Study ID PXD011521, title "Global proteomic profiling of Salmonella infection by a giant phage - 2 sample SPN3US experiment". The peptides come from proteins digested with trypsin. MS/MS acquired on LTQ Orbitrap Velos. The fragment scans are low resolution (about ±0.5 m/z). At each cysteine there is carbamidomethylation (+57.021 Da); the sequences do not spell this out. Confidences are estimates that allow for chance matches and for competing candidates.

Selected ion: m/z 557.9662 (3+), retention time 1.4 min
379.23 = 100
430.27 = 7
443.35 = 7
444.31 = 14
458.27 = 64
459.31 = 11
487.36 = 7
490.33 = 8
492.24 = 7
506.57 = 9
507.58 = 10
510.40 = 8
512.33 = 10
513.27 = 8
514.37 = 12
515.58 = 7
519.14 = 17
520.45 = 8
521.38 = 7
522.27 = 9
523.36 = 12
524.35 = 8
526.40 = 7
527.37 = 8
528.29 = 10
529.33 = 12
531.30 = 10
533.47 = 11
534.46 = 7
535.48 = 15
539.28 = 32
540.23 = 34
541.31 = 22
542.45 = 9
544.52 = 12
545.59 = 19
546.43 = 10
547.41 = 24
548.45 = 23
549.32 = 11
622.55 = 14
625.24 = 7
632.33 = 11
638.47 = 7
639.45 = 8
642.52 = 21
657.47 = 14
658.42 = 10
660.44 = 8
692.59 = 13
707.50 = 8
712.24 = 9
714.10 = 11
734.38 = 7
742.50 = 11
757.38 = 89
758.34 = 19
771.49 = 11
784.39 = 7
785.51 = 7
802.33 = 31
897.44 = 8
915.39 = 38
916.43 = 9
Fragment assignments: y6(2+) at 379.23, y6 at 757.38, b4 or b9(2+) at 458.27, b9 at 915.39, b8 at 802.33, y4 at 547.41, y6 isotope at 758.34, y12(2+) at 657.47, b5-NH3 at 528.29, b9 isotope at 916.43, b9-H2O at 897.44, y3 at 490.33, y5 at 660.44, b8-H2O at 784.39, a4 at 430.27
Likeliest peptide: IMNVSLSGIPLGEWR
How sure: high, 99%
Molecular formula: C75H122N20O21S | Calculated monoisotopic mass: 1670.8814 Da | Bond coverage: 6 of 14 | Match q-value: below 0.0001 | Precursor neutral mass: 1670.877 Da